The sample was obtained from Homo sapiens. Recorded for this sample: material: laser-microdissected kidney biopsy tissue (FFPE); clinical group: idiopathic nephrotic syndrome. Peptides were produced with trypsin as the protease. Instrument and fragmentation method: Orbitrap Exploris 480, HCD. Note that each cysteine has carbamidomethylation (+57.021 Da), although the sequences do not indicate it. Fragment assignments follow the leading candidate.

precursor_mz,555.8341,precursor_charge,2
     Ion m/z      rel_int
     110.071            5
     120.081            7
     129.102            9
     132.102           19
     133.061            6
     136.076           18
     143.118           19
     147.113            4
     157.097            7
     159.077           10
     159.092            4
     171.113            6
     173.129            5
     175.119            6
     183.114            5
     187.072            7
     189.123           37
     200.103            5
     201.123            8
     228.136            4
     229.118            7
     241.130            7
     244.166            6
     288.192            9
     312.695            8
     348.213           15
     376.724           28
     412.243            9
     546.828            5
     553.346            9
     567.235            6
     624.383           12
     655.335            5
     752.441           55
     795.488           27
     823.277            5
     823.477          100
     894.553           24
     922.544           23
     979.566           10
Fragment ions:
132.102 → y1 +L
189.123 → y2 +G
288.192 → y3 +V
553.346 → b5
624.383 → b6 +A
312.695 → b6²⁺
348.213 → b7²⁺ +A
752.441 → b8 +G
376.724 → b8²⁺
823.477 → b9 +A
412.243 → b9²⁺
922.544 → b10 +V
979.566 → b11 +G
171.113 → y2-H2O
241.130 → b2-NH3
795.488 → a9
894.553 → a10
546.828 → p-H2O²⁺
129.102 → int. VG-CO
157.097 → int. VG
200.103 → int. AAG
228.136 → int. GAV
Assignment: TRPVVAAGAVGL (confidence 99%)
Mods: none | Molecular formula: C49H87N15O14 | Calculated mass: 1109.6557 Da | Mass error: -1.8 ppm | Backbone bonds with an ion: 7 of 11 | From protein: Medium-chain specific acyl-CoA dehydrogenase, mitochondrial (ACADM, P11310) | Position in protein: 280-291 | Species: Homo sapiens | Measured neutral mass: 1109.654 Da